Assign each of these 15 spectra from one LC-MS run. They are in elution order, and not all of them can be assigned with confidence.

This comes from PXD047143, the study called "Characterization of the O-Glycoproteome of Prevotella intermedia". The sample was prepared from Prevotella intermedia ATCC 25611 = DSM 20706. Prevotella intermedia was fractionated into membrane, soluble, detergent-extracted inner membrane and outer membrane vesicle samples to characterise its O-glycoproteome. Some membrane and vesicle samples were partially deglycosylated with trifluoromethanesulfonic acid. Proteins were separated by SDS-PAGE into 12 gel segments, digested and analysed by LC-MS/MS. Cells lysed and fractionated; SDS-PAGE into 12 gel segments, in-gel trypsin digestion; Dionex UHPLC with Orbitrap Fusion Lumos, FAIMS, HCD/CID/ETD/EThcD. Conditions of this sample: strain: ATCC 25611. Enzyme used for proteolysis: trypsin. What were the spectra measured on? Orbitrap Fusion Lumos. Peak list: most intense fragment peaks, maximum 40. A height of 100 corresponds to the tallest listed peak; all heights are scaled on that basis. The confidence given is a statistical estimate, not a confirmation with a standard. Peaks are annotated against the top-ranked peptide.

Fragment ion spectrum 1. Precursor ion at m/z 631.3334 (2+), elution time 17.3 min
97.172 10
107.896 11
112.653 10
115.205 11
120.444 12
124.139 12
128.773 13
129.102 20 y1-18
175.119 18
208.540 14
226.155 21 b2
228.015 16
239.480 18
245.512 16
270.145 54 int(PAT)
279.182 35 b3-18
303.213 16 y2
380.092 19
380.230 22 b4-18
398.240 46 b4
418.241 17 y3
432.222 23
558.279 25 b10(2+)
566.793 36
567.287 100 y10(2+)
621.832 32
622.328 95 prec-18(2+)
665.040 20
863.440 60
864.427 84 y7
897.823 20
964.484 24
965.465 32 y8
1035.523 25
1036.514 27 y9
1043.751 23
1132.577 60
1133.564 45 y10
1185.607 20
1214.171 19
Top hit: KPATPGYEN[+0.9840]RK
Match confidence: 70%
Could also be: KPATPGYENRK with an M+1 precursor 25%
The 1 Da shift has two readings: isotope or deamidation.

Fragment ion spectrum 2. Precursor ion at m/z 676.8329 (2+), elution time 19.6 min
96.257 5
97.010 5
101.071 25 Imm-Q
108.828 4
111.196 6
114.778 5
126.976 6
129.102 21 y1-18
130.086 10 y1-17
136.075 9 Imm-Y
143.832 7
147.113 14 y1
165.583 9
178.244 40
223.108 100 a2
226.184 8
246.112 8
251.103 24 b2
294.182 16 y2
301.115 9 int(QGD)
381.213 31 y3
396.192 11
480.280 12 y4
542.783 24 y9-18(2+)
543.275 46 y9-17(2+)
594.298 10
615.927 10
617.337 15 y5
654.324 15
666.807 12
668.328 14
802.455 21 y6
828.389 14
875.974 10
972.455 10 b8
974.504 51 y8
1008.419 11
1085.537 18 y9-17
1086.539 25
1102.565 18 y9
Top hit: SYQGDK[+57.0215]HVSFK
Match confidence: 70%
Could also be: something else 30%

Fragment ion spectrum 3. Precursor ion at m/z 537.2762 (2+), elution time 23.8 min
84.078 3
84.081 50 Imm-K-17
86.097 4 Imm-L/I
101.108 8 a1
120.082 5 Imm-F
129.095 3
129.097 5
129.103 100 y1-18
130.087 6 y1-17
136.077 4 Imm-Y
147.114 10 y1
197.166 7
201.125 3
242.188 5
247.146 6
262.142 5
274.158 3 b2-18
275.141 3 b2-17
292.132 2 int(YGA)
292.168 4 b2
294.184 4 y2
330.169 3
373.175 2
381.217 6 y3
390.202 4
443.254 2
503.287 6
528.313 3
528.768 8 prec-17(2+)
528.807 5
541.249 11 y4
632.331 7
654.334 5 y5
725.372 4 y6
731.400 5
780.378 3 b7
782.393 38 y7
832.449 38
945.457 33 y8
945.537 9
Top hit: KYGAIC[+57.0215]SFK
Match confidence: 99%
Could also be: none in contention

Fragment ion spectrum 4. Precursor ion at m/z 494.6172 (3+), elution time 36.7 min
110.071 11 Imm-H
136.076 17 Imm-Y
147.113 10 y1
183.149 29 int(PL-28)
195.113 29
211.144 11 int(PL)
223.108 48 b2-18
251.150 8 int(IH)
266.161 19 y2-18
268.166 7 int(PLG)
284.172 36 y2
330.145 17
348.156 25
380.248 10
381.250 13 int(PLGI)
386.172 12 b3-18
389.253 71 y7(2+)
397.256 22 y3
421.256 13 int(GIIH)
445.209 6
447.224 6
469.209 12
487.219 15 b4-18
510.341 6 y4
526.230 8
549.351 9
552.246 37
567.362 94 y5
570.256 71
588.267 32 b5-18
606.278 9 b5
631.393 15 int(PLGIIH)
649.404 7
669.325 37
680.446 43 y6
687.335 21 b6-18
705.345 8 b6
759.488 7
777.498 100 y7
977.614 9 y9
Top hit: [+42.0106]-TPYTTVPLGIIHK
Match confidence: 90%
Could also be: none in contention

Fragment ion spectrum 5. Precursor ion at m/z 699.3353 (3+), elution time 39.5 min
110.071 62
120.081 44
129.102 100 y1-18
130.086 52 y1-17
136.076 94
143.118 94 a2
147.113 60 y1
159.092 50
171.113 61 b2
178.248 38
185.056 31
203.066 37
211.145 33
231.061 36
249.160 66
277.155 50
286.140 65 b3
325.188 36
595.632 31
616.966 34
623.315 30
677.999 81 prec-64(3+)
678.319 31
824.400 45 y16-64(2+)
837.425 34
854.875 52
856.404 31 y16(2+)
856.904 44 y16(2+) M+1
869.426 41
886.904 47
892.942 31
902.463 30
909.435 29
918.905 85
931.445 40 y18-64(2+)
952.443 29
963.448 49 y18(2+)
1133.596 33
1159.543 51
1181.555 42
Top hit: GLDVETTGSPIVM[+15.9949]PAGEQIK + a calcium ion in place of two protons (+37.947 Da) (site open)
Match confidence: 25%
Could also be: something else 75%

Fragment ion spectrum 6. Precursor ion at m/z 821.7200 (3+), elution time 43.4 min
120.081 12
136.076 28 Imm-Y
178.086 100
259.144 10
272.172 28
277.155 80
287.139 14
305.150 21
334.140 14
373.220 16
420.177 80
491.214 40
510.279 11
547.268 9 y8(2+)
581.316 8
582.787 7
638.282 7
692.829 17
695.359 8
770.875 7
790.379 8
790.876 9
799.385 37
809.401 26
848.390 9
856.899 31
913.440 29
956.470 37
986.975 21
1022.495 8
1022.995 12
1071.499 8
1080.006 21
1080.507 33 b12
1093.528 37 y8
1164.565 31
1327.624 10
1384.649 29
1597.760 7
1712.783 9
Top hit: ISSYQSASGAGAAAM[+15.9949]QELEQQYR with an M+1 precursor
Match confidence: 25%
Could also be: something else 75%

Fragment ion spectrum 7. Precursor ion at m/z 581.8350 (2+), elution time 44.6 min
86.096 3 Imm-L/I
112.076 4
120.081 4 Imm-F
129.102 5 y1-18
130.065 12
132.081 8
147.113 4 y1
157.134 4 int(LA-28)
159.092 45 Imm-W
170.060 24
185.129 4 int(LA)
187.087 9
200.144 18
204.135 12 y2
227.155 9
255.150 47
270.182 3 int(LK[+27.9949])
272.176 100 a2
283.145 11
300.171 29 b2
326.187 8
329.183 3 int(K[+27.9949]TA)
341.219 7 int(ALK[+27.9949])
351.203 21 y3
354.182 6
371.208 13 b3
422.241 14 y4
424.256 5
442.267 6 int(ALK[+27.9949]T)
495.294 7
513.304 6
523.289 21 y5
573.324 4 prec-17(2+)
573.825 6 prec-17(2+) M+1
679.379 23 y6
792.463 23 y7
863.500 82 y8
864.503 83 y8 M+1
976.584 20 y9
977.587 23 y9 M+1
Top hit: WLALK[+27.9949]TAFGK
Match confidence: 90%
Could also be: none in contention

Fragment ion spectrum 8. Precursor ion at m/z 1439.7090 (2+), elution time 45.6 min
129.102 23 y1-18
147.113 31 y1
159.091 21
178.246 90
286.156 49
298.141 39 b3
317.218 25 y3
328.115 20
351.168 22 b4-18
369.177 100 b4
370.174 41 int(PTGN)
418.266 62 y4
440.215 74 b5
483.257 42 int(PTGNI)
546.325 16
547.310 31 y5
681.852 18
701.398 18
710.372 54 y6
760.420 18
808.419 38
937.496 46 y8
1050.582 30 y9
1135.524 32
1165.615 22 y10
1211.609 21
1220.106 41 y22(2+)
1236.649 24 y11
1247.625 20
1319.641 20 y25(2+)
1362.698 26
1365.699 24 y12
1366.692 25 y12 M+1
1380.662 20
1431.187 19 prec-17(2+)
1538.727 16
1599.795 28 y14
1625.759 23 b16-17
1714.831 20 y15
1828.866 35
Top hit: [+26.0157]-VDGAAPTGNIKNDAYEADINLYETGLK
Match confidence: 90%
Could also be: none in contention

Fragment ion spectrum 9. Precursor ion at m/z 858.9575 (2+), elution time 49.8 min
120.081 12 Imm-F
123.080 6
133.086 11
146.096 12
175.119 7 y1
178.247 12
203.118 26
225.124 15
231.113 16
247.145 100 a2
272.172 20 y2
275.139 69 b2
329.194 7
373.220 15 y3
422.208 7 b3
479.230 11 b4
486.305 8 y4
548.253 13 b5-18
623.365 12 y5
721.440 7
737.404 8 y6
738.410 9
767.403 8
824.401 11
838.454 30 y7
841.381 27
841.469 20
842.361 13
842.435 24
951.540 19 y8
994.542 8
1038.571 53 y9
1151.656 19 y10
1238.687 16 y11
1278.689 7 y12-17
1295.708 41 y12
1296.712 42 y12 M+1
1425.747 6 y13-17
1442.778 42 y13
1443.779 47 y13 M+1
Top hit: [+26.0157]-TFFGSLSITNHLTPR
Match confidence: 75%
Could also be: something else 25%

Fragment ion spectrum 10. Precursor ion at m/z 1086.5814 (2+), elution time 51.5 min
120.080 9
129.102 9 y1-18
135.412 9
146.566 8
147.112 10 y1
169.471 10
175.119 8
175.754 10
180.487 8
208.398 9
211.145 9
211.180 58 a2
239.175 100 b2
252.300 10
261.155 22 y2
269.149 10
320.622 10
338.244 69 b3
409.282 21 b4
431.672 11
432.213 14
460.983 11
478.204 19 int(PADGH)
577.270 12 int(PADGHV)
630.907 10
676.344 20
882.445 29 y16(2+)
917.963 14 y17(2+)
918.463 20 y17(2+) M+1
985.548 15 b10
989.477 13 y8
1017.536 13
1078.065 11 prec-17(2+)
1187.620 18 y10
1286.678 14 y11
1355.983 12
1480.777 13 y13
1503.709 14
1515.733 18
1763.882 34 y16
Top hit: [+26.0157]-IVVAPADGHVVVIEEVEENK
Match confidence: 40%
Could also be: something else 60%

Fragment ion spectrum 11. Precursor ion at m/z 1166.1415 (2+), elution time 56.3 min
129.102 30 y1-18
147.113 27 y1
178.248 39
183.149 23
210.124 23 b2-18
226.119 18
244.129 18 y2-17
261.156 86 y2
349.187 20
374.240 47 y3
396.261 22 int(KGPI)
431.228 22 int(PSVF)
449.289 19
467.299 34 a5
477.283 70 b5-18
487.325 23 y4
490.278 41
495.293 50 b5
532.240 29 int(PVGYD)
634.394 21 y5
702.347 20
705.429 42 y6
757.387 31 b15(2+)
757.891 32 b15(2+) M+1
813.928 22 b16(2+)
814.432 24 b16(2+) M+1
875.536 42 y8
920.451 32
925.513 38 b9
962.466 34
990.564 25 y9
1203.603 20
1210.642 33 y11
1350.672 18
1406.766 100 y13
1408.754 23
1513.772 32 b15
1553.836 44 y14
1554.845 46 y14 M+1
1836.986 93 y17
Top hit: [+42.0106]-GKGPIPSVFPVGYDGIAFIINK
Match confidence: 60%
Could also be: something else 40%

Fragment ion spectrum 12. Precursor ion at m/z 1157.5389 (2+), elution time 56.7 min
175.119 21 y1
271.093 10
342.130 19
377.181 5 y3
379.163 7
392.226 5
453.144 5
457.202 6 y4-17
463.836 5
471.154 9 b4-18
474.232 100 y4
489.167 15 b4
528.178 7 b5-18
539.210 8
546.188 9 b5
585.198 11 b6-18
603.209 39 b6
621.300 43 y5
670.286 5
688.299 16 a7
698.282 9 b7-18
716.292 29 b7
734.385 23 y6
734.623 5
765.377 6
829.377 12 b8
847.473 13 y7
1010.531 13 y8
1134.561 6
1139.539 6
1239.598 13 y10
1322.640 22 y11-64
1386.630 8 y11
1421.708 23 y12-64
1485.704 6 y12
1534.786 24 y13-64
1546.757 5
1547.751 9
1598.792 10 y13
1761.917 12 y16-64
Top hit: [+42.0106]-EDAMGGILVM[+15.9949]NDYILFPSDR
Match confidence: 85%
Could also be: something else 15%

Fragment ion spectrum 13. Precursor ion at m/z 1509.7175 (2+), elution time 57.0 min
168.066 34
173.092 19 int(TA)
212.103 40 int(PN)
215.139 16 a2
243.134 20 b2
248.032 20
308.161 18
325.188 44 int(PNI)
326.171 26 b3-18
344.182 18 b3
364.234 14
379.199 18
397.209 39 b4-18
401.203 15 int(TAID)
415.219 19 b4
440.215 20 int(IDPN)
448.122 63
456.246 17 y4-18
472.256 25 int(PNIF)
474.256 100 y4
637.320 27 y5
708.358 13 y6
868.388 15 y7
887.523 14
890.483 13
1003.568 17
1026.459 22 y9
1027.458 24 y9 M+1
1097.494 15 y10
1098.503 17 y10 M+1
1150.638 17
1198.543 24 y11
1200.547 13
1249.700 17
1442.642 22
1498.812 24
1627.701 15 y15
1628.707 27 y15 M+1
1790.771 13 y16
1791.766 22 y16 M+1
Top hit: ELTAIDPNIFIYGEGWTAGTC[+57.0215]AYPTEK with an M+1 precursor
Match confidence: 90%
Could also be: none in contention

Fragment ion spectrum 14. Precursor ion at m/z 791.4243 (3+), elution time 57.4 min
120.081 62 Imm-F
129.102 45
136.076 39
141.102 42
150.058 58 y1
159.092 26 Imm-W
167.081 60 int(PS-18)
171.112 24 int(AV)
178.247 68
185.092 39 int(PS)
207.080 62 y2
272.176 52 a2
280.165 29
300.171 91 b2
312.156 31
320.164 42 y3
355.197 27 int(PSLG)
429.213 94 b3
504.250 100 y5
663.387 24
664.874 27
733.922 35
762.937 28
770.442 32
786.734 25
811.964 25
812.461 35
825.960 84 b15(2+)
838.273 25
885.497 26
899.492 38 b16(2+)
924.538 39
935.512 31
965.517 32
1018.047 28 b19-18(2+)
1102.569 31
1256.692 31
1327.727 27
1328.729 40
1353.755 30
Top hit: IWEIPVHAVHGLLGQFAPSLGM
Match confidence: 90%
Could also be: none in contention

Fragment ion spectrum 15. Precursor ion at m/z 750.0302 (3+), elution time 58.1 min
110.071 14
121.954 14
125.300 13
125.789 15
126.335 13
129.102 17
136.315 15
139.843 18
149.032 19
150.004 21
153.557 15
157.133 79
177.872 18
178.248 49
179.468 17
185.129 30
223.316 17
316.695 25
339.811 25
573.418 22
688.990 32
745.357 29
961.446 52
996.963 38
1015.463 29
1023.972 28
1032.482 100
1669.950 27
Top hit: none found